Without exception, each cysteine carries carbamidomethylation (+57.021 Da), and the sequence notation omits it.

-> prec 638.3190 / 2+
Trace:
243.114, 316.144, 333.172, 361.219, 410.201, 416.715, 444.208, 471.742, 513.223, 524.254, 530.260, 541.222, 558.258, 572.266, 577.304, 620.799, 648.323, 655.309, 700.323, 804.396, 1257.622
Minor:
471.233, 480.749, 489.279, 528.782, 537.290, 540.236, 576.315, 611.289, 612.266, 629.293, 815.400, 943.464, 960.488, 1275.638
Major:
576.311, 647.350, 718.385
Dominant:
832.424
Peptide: SDLQNAASQSVR
Confidence: confident, 99%
Modified residues: none
Precursor error: +1.5 ppm
Share of listed intensity explained: 83%
Bonds covered: 8 of 11
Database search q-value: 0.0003
Order taken from the database: S1-D2, S10-R12
Peak identities:
* 361.219 = y3
* 489.279 = y4
* 576.311 = y5
* 647.350 = y6
* 718.385 = y7
* 832.424 = y8
* 416.715 = y8++
* 960.488 = y9
* 480.749 = y9++
* 537.290 = y10++
* 444.208 = b4
* 558.258 = b5
* 629.293 = b6
* 700.323 = b7
* 815.400 = y8-NH3
* 943.464 = y9-NH3
* 471.742 = y9-H2O++
* 528.782 = y10-NH3++
* 540.236 = b5-H2O
* 541.222 = b5-NH3
* 611.289 = b6-H2O
* 612.266 = b6-NH3
* 530.260 = a5
* 1275.638 = precursor

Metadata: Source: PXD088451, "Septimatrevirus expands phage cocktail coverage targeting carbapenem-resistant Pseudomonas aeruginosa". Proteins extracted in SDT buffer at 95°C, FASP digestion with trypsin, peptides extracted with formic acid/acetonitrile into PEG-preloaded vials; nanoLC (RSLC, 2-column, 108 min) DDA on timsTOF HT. Protease: trypsin. Instrument for these spectra: timsTOF HT.